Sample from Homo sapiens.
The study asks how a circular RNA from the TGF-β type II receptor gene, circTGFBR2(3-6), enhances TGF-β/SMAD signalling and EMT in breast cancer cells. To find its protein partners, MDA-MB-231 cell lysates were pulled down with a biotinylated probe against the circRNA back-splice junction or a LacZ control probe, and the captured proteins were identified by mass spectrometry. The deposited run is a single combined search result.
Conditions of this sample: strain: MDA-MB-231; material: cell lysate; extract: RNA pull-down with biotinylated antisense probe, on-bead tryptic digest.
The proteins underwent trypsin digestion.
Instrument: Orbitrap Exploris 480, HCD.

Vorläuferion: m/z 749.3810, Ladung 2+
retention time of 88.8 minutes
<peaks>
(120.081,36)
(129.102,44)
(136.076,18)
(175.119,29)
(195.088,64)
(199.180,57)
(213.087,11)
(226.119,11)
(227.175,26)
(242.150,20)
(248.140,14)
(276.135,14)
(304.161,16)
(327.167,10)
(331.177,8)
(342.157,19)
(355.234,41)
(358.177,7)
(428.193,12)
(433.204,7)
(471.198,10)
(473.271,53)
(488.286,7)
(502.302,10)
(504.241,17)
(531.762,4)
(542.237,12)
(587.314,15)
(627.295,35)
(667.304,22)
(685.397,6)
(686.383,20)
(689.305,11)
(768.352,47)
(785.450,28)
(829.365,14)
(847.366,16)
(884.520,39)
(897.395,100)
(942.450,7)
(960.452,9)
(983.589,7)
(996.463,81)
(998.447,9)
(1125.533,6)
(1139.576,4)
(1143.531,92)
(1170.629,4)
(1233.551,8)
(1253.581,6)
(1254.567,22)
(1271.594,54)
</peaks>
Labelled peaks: 897.395 (y7), 1143.531 (y9), 996.463 (y8), 199.180 (a2), 1271.594 (y10), 768.352 (y6), 355.234 (b3), 120.081 (Imm-F), 627.295 (y10-H2O++), 175.119 (y1), 227.175 (b2), 1254.567 (y10-NH3), 667.304 (y5), 242.150 (int. IQ), 136.076 (Imm-Y), 504.241 (y4), 304.161 (y2), 248.140 (int. QF-CO), 276.135 (int. QF), 502.302 (b4), 488.286 (int. IQFV), 433.204 (y3), 1253.581 (y10-H2O)
Proposed peptide: IIQFVETYAEER, confident, 99%
PTMs: none
Chemical formula: C68H104N16O22
Theoretical neutral mass: 1496.7511 Da
Mass error: -2.4 ppm
Explained intensity: 62%
Bonds covered: 10 of 11
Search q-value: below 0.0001
From protein: 5'-3' DNA helicase ZGRF1 (ZGRF1, Q86YA3)
Position in protein: 371-382
Organism: Homo sapiens
Order not fixed by the main ion series: none